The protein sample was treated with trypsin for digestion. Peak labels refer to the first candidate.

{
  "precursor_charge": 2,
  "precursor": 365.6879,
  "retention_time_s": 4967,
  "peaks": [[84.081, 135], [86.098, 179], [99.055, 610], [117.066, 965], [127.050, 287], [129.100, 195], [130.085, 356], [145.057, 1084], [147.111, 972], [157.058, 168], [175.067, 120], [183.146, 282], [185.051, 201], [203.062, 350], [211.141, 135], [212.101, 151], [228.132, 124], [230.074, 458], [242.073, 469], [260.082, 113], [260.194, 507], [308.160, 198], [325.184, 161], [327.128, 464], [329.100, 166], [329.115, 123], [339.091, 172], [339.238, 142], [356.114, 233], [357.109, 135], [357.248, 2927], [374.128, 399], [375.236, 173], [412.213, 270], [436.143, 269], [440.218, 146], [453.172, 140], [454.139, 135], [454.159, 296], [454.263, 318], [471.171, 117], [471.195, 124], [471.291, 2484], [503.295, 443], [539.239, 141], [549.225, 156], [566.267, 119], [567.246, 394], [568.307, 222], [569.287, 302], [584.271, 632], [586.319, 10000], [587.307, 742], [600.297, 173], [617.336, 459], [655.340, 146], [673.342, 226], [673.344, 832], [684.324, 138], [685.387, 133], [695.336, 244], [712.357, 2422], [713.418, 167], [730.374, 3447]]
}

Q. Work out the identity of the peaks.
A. y1+ at 147.111, y2+ at 260.194, y3+ at 357.248, y4+ at 471.291, y5+ at 586.319, y6+ at 673.344, b2+ at 145.057, b3+ at 260.082, b4+ at 374.128, b6+ at 584.271, y1-H2O+ at 129.100, y1-NH3+ at 130.085, y3-H2O+ at 339.238, y4-NH3+ at 454.263, y5-H2O+ at 568.307, y5-NH3+ at 569.287, y6-H2O+ at 655.340, b2-H2O+ at 127.050, b3-H2O+ at 242.073, b4-H2O+ at 356.114, b4-NH3+ at 357.109, b5-H2O+ at 453.172, b5-NH3+ at 454.159, b6-H2O+ at 566.267, b6-NH3+ at 567.246, a2+ at 117.066, precursor+ at 730.374, internal PL at 211.141, internal NP at 212.101, internal DN at 230.074, internal NPL at 325.184, internal DNP at 327.128, imm K-NH3 at 84.081, imm L/I at 86.098

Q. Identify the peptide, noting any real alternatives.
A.
  GSDNPLK	99%

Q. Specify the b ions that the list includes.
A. b2, b3, b4 and b6.